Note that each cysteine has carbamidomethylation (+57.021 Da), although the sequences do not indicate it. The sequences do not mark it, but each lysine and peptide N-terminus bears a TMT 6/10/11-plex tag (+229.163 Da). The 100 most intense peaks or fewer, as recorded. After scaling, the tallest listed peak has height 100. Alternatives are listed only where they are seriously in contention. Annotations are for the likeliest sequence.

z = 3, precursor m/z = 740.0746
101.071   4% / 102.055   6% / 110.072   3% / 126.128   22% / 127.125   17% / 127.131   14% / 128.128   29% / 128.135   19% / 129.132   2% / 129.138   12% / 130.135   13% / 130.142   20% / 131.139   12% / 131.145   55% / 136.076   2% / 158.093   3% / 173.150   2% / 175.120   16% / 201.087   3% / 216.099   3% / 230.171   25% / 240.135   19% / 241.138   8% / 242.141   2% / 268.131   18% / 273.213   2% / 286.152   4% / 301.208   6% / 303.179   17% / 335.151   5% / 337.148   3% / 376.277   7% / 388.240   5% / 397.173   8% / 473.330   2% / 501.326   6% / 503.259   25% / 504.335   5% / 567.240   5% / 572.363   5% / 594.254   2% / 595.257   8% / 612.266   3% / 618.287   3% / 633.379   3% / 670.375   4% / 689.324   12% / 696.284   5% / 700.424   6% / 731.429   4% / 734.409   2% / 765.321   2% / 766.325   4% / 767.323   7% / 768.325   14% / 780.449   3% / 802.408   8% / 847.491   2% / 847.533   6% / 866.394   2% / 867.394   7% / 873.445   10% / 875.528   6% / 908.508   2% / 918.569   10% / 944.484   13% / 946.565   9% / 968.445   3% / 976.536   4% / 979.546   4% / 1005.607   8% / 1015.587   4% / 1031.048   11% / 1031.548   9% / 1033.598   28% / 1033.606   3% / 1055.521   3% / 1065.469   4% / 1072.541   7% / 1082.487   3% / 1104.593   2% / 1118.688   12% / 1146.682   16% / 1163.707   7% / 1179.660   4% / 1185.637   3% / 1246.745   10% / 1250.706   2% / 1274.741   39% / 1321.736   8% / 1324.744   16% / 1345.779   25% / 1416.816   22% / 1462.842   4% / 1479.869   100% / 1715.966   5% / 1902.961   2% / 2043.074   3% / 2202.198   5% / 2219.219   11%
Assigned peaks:
y1 +R	175.120
y2 +Q	303.179
y4 +AE	503.259
y5 +D	618.287
y6 +A	689.324
y7 +I	802.408
y8 +A	873.445
y9 +A	944.484
y10 +Q	1072.541
y11 +L	1185.637
b3 +KQC	875.528
b4 +A	946.565
b5 +S	1033.598
b6 +L	1146.682
b7 +Q	1274.741
b8 +A	1345.779
b9 +A	1416.816
b12 +IAD	1715.966
y1-NH3	158.093
y2-NH3	286.152
y10-NH3	1055.521
b5-H2O	1015.587
a3	847.533
a4	918.569
a5	1005.607
a6	1118.688
a7	1246.745
p-NH3+++	734.409
imm. Q	101.071
imm. E	102.055
intact tag	230.171
reporter ion	126.128
reporter ion	127.125
reporter ion	127.131
reporter ion	128.128
reporter ion	128.135
reporter ion	129.132
reporter ion	129.138
reporter ion	130.135
reporter ion	130.142
reporter ion	131.139
reporter ion	131.145
Peptide: KQCASLQAAIADAEQR, firm
Mods: only the fixed ones | Chemical formula: C87[13C]8H162N26[15N]2O30S | Theoretical neutral mass: 2217.1941 Da | Intensity explained: 59% | Cleavages seen: 12 of 15 | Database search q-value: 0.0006 | Measured neutral mass: 2217.202 Da | Order taken from the database: K1-C3, A13-E14

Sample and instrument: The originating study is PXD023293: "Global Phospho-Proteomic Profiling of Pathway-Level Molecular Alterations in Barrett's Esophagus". The analysed material came from Homo sapiens. Conditions of this sample: material: esophageal biopsy; multiplexed: Barrett's esophagus, paired adjacent normal and non-Barrett's control biopsies. Proteins were proteolysed with trypsin. The instrument in this experiment was Q Exactive HF-X. Fragments with a clear isotope pattern were recalculated as singly charged ions.